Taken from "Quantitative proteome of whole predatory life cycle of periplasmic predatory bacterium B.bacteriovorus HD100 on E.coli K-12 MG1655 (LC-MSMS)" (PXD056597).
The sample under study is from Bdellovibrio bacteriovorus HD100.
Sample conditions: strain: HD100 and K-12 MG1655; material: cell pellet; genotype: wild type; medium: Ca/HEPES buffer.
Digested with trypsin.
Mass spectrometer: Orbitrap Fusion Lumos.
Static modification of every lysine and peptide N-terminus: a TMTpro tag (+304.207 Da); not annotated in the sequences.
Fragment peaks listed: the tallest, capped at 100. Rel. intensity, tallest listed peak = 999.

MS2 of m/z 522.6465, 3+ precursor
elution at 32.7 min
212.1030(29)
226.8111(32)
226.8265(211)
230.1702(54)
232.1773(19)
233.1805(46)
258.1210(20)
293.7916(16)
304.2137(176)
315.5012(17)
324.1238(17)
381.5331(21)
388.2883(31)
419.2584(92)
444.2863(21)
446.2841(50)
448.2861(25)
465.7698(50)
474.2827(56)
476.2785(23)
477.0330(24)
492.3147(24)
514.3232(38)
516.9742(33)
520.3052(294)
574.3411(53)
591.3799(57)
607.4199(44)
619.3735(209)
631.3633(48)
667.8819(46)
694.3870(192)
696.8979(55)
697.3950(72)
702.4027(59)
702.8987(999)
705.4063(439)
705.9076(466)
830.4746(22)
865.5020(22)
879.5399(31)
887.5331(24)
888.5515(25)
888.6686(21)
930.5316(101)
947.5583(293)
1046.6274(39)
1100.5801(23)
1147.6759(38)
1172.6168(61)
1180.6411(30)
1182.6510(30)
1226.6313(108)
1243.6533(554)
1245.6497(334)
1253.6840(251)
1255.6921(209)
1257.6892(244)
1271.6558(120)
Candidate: NTVPNEKR, 99%
Theoretical neutral mass: 1564.9182 Da
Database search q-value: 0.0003
Protein match: Serine hydroxymethyltransferase (glyA, Q6MLK1)
Location: 346-353
Taxon: Bdellovibrio bacteriovorus
Order not fixed by the main ion series: P4-N5, K7-R8
Interpreted peaks:
- y2++, 304.21
- b1+, 419.26
- y5-NH3++, 465.77
- y5++, 474.28
- a2+, 492.31
- prec-NH3+++, 516.97
- b2+, 520.31
- y7++, 574.34
- a3+, 591.38
- y2+, 607.42
- b3+, 619.37
- b5+, 830.47
- y5-NH3+, 930.53
- y5+, 947.56
- y6+, 1046.63
- y7+, 1147.68